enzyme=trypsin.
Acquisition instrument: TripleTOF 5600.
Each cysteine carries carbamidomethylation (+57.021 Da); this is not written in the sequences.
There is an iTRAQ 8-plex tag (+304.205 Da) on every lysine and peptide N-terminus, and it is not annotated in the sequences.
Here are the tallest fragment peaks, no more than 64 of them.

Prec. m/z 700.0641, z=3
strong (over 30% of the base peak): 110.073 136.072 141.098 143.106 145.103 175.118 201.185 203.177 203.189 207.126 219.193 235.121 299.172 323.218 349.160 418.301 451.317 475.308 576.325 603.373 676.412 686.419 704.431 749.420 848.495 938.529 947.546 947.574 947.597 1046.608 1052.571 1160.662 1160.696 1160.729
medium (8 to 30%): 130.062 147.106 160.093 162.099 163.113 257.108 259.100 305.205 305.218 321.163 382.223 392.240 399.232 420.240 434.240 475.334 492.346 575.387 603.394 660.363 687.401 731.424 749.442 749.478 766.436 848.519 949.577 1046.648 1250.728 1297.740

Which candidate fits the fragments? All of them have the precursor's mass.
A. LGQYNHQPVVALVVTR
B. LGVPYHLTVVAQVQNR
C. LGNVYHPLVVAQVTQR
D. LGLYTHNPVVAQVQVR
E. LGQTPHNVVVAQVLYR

Which one? E, LGQTPHNVVVAQVLYR. Matches among the b and y ions: 4 for A, 2 for B, 3 for C, 2 for D and 14 for E.

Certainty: 0.99
Peak assignments: {"Imm-H": 110.073, "y1": 175.118, "internal VAQ": 299.172, "internal PHN": 349.160, "b1": 418.301, "y3-NH3": 434.240, "a3": 575.387, "b8++": 576.325, "b3": 603.373, "b4-H2O": 686.419, "b4-NH3": 687.401, "b4": 704.431, "y6": 749.420, "b12-NH3++": 766.436, "y7": 848.495, "b6": 938.529, "y8": 947.574, "y9": 1046.648, "b7": 1052.571, "y10": 1160.662, "b9": 1250.728, "y11": 1297.740}